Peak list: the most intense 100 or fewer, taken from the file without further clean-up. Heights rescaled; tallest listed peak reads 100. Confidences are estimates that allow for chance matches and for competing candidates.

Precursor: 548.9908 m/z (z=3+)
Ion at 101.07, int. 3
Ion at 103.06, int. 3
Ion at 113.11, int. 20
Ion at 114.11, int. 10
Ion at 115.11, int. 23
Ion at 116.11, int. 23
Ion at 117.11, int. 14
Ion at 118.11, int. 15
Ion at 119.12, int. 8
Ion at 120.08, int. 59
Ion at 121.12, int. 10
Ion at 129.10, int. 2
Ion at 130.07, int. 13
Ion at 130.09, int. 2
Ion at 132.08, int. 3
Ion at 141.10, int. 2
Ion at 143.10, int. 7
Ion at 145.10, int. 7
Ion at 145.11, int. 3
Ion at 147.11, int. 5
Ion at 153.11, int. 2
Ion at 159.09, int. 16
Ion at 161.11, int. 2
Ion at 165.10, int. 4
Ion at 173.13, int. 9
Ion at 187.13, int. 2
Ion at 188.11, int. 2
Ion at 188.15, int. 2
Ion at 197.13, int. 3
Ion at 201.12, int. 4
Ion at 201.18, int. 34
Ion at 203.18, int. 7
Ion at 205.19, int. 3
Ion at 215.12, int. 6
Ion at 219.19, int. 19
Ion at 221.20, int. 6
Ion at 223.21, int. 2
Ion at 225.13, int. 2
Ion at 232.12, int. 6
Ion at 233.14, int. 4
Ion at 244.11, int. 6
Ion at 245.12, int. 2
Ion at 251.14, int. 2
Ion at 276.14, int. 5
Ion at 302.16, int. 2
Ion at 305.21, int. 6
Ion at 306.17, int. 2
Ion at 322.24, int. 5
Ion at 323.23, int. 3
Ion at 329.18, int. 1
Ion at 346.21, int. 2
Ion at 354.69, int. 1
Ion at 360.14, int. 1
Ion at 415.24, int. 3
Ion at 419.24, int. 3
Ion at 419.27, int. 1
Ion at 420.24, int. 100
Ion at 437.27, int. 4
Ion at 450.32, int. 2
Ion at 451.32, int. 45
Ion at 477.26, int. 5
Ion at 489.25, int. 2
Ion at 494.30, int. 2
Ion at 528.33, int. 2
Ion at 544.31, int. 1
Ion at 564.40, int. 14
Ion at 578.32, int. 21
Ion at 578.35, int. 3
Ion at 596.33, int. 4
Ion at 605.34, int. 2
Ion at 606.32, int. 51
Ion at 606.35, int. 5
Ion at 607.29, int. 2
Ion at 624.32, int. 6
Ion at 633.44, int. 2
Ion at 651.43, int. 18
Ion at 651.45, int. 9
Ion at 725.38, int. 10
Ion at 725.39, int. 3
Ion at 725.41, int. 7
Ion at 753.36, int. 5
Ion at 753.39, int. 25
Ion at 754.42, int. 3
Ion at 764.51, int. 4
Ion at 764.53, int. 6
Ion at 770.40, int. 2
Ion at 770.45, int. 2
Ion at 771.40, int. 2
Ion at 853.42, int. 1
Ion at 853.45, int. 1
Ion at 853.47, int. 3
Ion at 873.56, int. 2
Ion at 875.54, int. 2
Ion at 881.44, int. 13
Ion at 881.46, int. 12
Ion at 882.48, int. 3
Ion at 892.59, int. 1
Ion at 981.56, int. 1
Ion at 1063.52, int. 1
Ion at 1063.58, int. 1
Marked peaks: 451.32 [y1 +K[+304.2054]], 564.40 [y2 +L], 651.43 [y3 +S], 764.53 [y4 +L], 892.59 [y5 +Q], 420.24 [b1 +[+304.2054]-D], 606.32 [b2 +W], 753.39 [b3 +F], 881.44 [b4 +Q], 633.44 [y3-H2O], 875.54 [y5-NH3], 578.32 [a2], 725.39 [a3], 853.45 [a4], 173.13 [LS-CO internal], 201.12 [LS internal], 276.14 [FQ internal], 329.18 [QLS internal], 101.07 [immonium Q], 159.09 [immonium W], 305.21 [whole tag], 113.11 [reporter ion], 114.11 [reporter ion], 115.11 [reporter ion], 116.11 [reporter ion], 117.11 [reporter ion], 118.11 [reporter ion], 119.12 [reporter ion], 121.12 [reporter ion]
Assignment: [+304.2054]-DWFQLSLK[+304.2054] - 0.99
Mods: an iTRAQ 8-plex tag on the N-terminus and an iTRAQ 8-plex tag on K8; Calculated monoisotopic mass: 1643.9497 Da; Error: +0.6 ppm; Explained intensity: 57%; Backbone bonds with an ion: 7 of 7; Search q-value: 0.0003; Neutral mass: 1643.951 Da; Order not shown by the fragments: none

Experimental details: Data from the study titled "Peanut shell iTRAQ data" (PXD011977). The specimen is from Arachis hypogaea. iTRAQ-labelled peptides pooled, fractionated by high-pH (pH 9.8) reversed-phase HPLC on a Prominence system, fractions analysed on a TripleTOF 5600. Sample conditions: run type: fraction series; material: shell; extract: high-pH reversed-phase peptide fraction; itraq channels: mixed treatment conditions. Digestion of the proteins employed trypsin. Instrument for these spectra: TripleTOF 5600.